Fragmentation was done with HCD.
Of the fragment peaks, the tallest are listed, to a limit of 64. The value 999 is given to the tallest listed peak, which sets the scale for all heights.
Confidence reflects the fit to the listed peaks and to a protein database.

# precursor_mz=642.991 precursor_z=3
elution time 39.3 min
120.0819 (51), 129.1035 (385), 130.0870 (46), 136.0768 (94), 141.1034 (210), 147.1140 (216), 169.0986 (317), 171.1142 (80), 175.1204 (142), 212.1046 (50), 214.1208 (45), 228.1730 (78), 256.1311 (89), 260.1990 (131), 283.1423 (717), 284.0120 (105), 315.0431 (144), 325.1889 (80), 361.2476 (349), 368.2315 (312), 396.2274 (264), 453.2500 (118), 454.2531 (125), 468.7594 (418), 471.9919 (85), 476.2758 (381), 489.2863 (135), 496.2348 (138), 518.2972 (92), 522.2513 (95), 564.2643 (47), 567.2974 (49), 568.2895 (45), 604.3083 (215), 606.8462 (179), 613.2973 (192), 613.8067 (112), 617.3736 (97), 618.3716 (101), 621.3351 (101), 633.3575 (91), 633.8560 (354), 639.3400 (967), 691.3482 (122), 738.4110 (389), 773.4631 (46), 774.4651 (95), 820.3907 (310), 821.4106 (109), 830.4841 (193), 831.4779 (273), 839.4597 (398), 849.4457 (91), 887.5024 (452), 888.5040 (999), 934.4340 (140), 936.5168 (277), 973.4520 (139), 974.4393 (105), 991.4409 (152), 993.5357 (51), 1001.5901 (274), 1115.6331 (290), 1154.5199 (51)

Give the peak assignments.
639.34 (y_5+); 468.76 (y_8++); 839.46 (y_7+); 738.41 (y_6+); 129.10 (y_1-H2O+); 476.28 (y_4+); 361.25 (y_3+); 820.39 (b_7+); 936.52 (y_8+); 147.11 (y_1+); 604.31 (b_5+); 934.43 (b_8+); 973.45 (b_9-H2O+); 496.23 (b_9++); 489.29 (b_4+); 260.20 (y_2+); 691.35 (b_6+); 621.34 (y_5-H2O+); 136.08 (immonium Y); 256.13 (int(GPT)); 325.19 (b_3-NH3+); 228.17 (b_2+); 120.08 (immonium F); 993.54 (y_9+); 130.09 (y_1-NH3+); 214.12 (int(VN))

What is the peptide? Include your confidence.
* KVNFDSENGPTVYN[Deamidated]TLK [firm, 99%]

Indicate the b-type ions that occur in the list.
b2, b4, b5, b6, b7, b8 and b9.